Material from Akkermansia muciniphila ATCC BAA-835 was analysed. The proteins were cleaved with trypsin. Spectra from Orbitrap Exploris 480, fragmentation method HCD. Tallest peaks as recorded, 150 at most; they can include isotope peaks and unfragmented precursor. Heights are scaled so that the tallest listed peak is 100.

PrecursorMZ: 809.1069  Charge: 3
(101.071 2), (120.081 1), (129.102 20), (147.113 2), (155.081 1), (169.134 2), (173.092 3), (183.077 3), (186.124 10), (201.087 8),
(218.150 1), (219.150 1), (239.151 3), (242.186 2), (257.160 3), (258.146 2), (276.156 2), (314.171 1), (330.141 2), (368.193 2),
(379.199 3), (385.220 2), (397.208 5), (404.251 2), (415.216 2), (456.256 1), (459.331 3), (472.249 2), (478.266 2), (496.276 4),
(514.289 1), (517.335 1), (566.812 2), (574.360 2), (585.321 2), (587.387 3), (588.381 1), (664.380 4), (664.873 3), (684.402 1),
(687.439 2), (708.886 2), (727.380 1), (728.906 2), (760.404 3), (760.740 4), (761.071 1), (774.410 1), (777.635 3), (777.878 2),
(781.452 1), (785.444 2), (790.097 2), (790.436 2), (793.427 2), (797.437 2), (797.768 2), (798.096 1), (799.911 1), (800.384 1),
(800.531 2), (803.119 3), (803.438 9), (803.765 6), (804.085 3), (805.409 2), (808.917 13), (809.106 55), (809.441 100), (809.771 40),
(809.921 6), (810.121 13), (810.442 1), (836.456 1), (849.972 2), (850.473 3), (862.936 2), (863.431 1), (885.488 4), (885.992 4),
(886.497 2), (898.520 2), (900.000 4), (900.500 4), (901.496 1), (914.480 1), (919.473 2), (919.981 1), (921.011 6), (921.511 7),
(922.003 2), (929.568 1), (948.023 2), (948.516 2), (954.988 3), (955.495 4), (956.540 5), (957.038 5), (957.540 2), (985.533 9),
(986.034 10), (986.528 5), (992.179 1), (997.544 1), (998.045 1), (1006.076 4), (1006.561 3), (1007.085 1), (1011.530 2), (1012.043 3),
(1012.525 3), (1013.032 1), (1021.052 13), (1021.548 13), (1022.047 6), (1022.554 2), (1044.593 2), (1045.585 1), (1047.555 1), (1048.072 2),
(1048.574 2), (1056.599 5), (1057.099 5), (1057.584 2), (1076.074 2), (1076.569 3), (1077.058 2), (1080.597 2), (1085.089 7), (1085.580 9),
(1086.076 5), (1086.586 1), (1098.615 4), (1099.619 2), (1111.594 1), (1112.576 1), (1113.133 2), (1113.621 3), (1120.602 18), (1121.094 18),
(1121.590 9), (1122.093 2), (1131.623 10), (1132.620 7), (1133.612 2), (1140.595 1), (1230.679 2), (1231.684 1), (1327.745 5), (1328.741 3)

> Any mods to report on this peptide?
No, none.

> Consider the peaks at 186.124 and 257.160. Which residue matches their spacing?
gap=71.036; residue=alanine (A); residue mass=71.037

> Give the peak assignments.
y1 147.113, y2 276.156, y3 404.251, y4 517.335, y5 588.381, y14^2 728.906, y15^2 793.427, y16^2 849.972, y17^2 885.488, y18^2 921.011, y19^2 985.533, y20^2 1021.052, y21^2 1085.089, y22^2 1120.602, y23^3 790.097, b2 186.124, b3 257.160, b4 385.220, b5 456.256, b8 727.380, b12 1111.594, b18^2 862.936, b19^2 919.473, b20^2 954.988, b21^2 1011.530, y1-H2O 129.102, y2-H2O 258.146, y20-H2O^2 1012.043, y20-NH3^2 1012.525, y21-H2O^2 1076.074, b3-H2O 239.151, b3-H2O^2 120.081, b4-NH3 368.193, prec-NH3^3 803.438, prec^3 809.106, internal ALE 314.171, imm. Q 101.071, y23^3 M+1 790.436, prec^3 M+1 809.441, prec^3 M+2 809.771, y16^2 M+1 850.473, b18^2 M+1 863.431, y17^2 M+1 885.992, y17^2 M+2 886.497, b19^2 M+1 919.981, y18^2 M+1 921.511, b20^2 M+1 955.495, y19^2 M+1 986.034, y19^2 M+2 986.528, y20-NH3^2 M+1 1013.032, y20^2 M+1 1021.548, y20^2 M+2 1022.047, y20^2 M+3 1022.554, y21-H2O^2 M+1 1076.569, y22^2 M+1 1121.094, y22^2 M+2 1121.590, y22^2 M+3 1122.093

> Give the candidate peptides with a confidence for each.
GKAQAEAALEAARAEAEGLALKEK 99%